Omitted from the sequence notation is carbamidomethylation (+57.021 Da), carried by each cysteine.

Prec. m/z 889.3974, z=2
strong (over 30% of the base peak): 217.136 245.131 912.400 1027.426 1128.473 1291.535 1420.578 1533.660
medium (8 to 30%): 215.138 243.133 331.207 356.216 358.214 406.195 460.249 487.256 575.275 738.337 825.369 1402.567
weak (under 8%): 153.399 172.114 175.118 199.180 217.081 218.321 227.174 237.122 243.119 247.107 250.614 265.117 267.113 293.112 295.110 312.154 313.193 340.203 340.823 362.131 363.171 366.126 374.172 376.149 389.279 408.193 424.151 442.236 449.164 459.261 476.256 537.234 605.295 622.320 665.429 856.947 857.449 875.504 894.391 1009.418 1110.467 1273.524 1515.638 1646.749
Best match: MLLEYTDSSYDEK[+27.9949]R (confidence 0.90)
Elemental formula: C76H116N18O29S
Calculated mass: 1776.7876 Da
Error: -4.2 ppm
Explained intensity: 93%
Cleavages seen: 13 of 13
Organism: Mus musculus
Residues the ladder does not order: none
Marked peaks: 175.118 = y1 +R | 331.207 = y2 +K[+27.9949] | 460.249 = y3 +E | 575.275 = y4 +D | 738.337 = y5 +Y | 825.369 = y6 +S | 912.400 = y7 +S | 1027.426 = y8 +D | 1128.473 = y9 +T | 1291.535 = y10 +Y | 1420.578 = y11 +E | 1533.660 = y12 +L | 1646.749 = y13 +L | 245.131 = b2 +ML | 358.214 = b3 +L | 487.256 = b4 +E | 442.236 = y3-H2O | 894.391 = y7-H2O | 1009.418 = y8-H2O | 1110.467 = y9-H2O | 1273.524 = y10-H2O | 1402.567 = y11-H2O | 1515.638 = y12-H2O | 340.203 = b3-H2O | 217.136 = a2 | 459.261 = a4 | 199.180 = internal LL-CO | 215.138 = internal LE-CO | 217.081 = internal TD | 227.174 = internal LL | 237.122 = internal YT-CO | 243.133 = internal LE | 247.107 = internal YT-H2O | 265.117 = internal YT | 293.112 = internal EY | 356.216 = internal LLE | 366.126 = internal SYD | 406.195 = internal LEY

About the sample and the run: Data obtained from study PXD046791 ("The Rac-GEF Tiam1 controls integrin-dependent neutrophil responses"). This sample is of Mus musculus origin. Sample details: material: neutrophils; treatment: fMLP; bait GST-Rac1-G15A; extract: GST-Rac1-G15A pull-down, high-pH reversed-phase fractions. Proteins were cut into peptides with trypsin. Fragmentation was carried out by HCD, with Orbitrap Fusion Lumos as the instrument.